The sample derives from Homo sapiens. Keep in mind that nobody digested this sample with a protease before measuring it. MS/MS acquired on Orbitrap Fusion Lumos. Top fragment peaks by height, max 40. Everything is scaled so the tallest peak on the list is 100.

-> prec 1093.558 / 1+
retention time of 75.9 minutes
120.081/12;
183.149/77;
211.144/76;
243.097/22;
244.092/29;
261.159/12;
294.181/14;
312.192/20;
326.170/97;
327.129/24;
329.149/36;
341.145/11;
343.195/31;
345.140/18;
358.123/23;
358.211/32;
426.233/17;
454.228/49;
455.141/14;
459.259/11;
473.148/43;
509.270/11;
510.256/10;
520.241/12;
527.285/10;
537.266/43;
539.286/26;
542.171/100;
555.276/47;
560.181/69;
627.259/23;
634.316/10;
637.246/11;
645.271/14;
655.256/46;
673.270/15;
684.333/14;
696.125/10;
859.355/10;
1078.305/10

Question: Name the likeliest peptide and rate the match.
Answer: PLDQTPLFY (prob. 0.99)

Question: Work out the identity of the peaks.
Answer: y2 +FY at 329.149 | y4 +PL at 539.286 | b2 +PL at 211.144 | b3 +D at 326.170 | b4 +Q at 454.228 | b5 +T at 555.276 | b5-H2O at 537.266 | b6-H2O at 634.316 | a2 at 183.149 | a4 at 426.233 | DQ internal at 244.092 | LF internal at 261.159 | TPL-H2O internal at 294.181 | TPL internal at 312.192 | DQT-H2O internal at 327.129 | DQT internal at 345.140 | PLF internal at 358.211 | TPLF internal at 459.259 | imm(F) at 120.081